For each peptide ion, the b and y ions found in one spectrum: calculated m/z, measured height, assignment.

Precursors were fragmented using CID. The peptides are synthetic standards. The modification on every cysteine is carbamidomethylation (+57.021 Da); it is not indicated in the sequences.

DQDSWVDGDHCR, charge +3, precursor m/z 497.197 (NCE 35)
244.093	12	b2
322.632	6	y5^2
359.120	3	b3
380.146	4	y6^2
429.680	15	y7^2
446.152	2	b4
472.209	1	y3
522.719	9	y8^2
566.235	18	y9^2
623.749	100	y10^2
687.778	3	y11^2
759.284	1	y6

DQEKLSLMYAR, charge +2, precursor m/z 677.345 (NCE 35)
244.093	18	b2
246.156	4	y2
373.135	33	b3
407.719	1	b7^2
409.219	8	y3
427.234	2	y7^2
491.281	9	y8^2
540.260	8	y4
554.771	17	b9^2
555.802	25	y9^2
590.289	2	b10^2
619.832	100	y10^2
653.344	5	y5
701.346	2	b6
740.376	7	y6
814.430	1	b7
853.460	3	y7
945.471	1	b8
981.555	43	y8
1110.598	23	y9

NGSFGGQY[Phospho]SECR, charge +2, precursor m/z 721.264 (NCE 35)
259.104	7	b3
335.150	23	y2
406.172	2	b4
461.660	2	y6^2
463.194	2	b5
464.192	12	y3
490.171	6	y7^2
518.681	16	y8^2
520.215	2	b6
551.224	38	y4
592.216	80	y9^2
635.732	46	y10^2
648.274	5	b7
664.242	30	y11^2
794.254	54	y5
891.303	10	b8
922.312	10	y6
978.335	2	b9
979.334	48	y7
1036.355	100	y8
1107.378	5	b10
1183.424	28	y9
1267.409	2	b11
1270.456	2	y10

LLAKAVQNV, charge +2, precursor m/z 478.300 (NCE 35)
213.657	2	b4^2
227.175	42	b2
232.129	30	y2
298.213	6	b3
298.710	2	b6^2
360.188	22	y3
362.739	2	b7^2
419.761	91	b8^2
421.758	2	y8^2
426.307	10	b4
459.256	6	y4
497.345	6	b5
530.293	6	y5
596.413	37	b6
658.388	11	y6
724.472	74	b7
729.425	100	y7
838.515	17	b8
842.509	5	y8

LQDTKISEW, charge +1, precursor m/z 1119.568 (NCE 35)
357.177	4	b3
458.225	19	b4
534.256	2	y4
586.320	19	b5
662.351	10	y5
699.404	81	b6
763.398	32	y6
786.436	23	b7
878.425	18	y7
915.478	100	b8
1006.484	1	y8

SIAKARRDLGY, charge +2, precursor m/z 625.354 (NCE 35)
201.123	5	b2
272.160	3	b3
390.212	2	y6^2
392.251	11	b7^2
400.255	3	b4
425.730	5	y7^2
449.764	100	b8^2
471.293	3	b5
489.778	3	y8^2
506.307	8	b9^2
525.296	15	y9^2
534.817	35	b10^2
581.838	10	y10^2
779.416	3	y6
783.495	2	b7
850.453	3	y7